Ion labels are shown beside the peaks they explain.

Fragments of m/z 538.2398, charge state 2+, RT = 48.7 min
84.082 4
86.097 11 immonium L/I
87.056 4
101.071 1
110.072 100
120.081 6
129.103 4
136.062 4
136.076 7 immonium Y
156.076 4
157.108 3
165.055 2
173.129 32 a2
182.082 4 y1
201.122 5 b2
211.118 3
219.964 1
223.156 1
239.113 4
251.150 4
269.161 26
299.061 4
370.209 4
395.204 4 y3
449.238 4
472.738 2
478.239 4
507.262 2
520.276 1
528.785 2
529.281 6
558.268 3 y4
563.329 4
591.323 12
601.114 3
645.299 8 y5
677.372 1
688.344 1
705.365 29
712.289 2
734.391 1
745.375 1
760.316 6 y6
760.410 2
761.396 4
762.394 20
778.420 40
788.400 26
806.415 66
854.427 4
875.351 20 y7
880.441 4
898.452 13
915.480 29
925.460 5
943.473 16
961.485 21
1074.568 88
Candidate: SIDDSYGRY - 90%
Modified residues: none
Molecular formula: C46H66N12O18
Theoretical neutral mass: 1074.4618 Da
Precursor error: +3.0 ppm
Cleavages seen: 6 of 8
Protein's organism: Homo sapiens
Neutral mass: 1074.465 Da
Residues the ladder does not order: S1-I2, G7-R8

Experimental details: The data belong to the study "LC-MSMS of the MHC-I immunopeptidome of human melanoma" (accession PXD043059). Organism of origin: Homo sapiens. Conditions of this sample: extract: MHC class I immunoprecipitated peptides. The peptides were not produced by a protease digestion step. Instrument | orbitrap.